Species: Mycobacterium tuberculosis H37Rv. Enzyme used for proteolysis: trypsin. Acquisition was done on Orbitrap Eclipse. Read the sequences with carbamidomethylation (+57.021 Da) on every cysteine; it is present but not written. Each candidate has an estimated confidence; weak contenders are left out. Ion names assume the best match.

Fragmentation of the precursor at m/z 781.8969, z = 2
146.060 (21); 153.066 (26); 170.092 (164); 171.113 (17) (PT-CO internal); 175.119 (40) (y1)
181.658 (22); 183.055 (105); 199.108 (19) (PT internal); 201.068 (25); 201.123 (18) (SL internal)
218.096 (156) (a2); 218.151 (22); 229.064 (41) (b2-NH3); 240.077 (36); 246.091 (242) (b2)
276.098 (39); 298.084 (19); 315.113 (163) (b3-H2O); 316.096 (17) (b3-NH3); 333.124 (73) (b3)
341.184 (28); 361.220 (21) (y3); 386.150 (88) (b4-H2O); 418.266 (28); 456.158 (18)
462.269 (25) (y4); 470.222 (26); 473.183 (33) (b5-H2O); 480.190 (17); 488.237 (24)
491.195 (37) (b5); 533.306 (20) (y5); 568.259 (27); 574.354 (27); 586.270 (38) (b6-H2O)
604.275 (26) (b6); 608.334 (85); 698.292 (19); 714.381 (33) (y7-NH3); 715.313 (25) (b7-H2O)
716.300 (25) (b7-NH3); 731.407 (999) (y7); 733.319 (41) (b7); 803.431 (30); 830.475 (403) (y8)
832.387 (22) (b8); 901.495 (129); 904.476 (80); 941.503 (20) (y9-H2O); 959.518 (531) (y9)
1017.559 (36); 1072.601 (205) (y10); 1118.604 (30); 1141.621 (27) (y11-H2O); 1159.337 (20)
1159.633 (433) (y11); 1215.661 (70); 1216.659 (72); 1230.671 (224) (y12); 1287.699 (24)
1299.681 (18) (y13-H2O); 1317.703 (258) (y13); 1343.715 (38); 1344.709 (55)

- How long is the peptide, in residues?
  Its length is 15 residues.

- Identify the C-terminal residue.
  Arginine, R.

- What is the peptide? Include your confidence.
  NMSASLEVPTATSVR
Assignment confidence: confident, 99%
Alternative assignments: none

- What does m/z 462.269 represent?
  The ion y4 gives the peak at m/z 462.269; it corresponds to the last 4 residues (TSVR), charge 1+.

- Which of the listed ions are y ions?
  y1, y3, y4, y5, y7, y8, y9, y10, y11, y12 and y13.